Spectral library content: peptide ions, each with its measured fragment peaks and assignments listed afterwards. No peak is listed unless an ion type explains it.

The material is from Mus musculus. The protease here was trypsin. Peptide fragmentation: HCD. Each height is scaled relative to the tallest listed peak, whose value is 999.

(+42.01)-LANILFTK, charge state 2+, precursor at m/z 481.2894
m=84.081 h=164 imm K-NH3
m=86.097 h=448 imm L/I
m=87.056 h=21 imm N
m=120.081 h=181 imm F
m=128.107 h=999 a1
m=129.101 h=158 y1-H2O
m=130.087 h=87 y1-NH3
m=147.112 h=168 y1
m=186.088 h=37 internal AN
m=199.144 h=330 a2
m=200.140 h=89 internal NI-CO
m=209.129 h=102 b2-H2O
m=227.139 h=210 b2
m=227.175 h=36 internal IL
m=228.135 h=99 internal NI
m=230.151 h=32 y2-H2O
m=233.165 h=21 internal LF-CO
m=248.160 h=181 y2
m=249.124 h=31 internal FT
m=261.158 h=34 internal LF
m=299.172 h=80 internal ANI
m=341.178 h=173 b3
m=341.219 h=67 internal NIL
m=362.206 h=38 internal LFT
m=395.228 h=215 y3
m=412.253 h=28 internal ANIL
m=426.271 h=45 a4
m=454.268 h=40 b4
m=508.312 h=148 y4
m=567.358 h=35 b5
m=621.400 h=41 y5
m=735.441 h=117 y6
m=806.471 h=82 y7
Est. probability: 90%

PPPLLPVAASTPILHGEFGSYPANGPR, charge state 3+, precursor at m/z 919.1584
m=195.112 h=139 b2
m=211.144 h=361 internal PL
m=251.150 h=71 internal LH
m=268.165 h=73 internal PVA
m=308.197 h=106 internal PPL
m=324.227 h=154 internal PLL
m=339.203 h=78 internal PVAA
m=377.256 h=59 a4
m=405.250 h=234 b4
m=421.280 h=305 internal PPLL
m=490.338 h=205 a5
m=518.334 h=537 b5
m=611.326 h=252 y6
m=694.820 h=415 y13++
m=751.360 h=115 y14++
m=752.954 h=64 b15++
m=774.389 h=86 y7
m=785.483 h=52 b8
m=845.979 h=89 b17++
m=856.422 h=241 y16++
m=861.425 h=113 y8
m=886.810 h=714 y26+++
m=906.946 h=57 y17++
m=913.482 h=71 p-NH3+++
m=950.483 h=57 y18++
m=985.998 h=87 y19++
m=1021.506 h=145 y20++
m=1026.601 h=82 b11-H2O
m=1044.613 h=122 b11
m=1047.509 h=49 y10-H2O
m=1065.508 h=341 y10
m=1071.030 h=46 y21++
m=1110.566 h=79 y22-H2O++
m=1119.574 h=999 y22++
m=1176.117 h=131 y23++
m=1194.553 h=171 y11
m=1234.564 h=48 y12-NH3
m=1251.575 h=827 y12
m=1254.728 h=76 b13
m=1281.184 h=272 y25++
m=1329.691 h=62 y26++
m=1367.842 h=143 b14
m=1388.637 h=416 y13
m=1501.716 h=125 y14
m=1711.858 h=212 y16
Est. probability: 99%